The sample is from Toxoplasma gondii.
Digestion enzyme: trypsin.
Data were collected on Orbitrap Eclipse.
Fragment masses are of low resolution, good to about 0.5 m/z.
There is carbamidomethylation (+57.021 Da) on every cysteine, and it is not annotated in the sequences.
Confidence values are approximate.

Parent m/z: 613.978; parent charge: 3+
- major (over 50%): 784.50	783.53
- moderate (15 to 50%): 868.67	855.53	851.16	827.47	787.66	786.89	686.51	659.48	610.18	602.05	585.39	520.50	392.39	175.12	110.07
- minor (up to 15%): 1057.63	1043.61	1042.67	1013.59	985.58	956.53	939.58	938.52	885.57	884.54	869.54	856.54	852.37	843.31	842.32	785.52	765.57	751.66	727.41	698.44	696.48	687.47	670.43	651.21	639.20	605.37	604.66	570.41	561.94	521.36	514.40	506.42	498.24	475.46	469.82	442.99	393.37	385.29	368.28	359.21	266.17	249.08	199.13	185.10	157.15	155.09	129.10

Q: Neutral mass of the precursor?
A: 1838.912 Da, from (m/z − 1.00728) × 3.

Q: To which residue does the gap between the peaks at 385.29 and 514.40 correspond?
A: The residue matching the gap of 129.11 is glutamate (E), residue mass 129.04.

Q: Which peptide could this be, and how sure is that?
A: AREPSEGGATTPTAEPLR - 99%

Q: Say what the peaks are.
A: [(175.12, "y1+"), (368.28, "y3-NH3+"), (385.29, "y3+"), (392.39, "y7++"), (442.99, "y8++"), (469.82, "b10-H2O++"), (514.40, "y4+"), (585.39, "y5+"), (670.43, "b6+"), (686.51, "y6+"), (687.47, "y6+ isotope"), (727.41, "b7+"), (765.57, "y7-H2O+"), (783.53, "y7+"), (855.53, "b9+"), (856.54, "b9+ isotope"), (884.54, "y8+"), (885.57, "y8+ isotope"), (938.52, "b10-H2O+"), (939.58, "b10-H2O+ isotope"), (956.53, "b10+"), (985.58, "y9+"), (1057.63, "b11+")]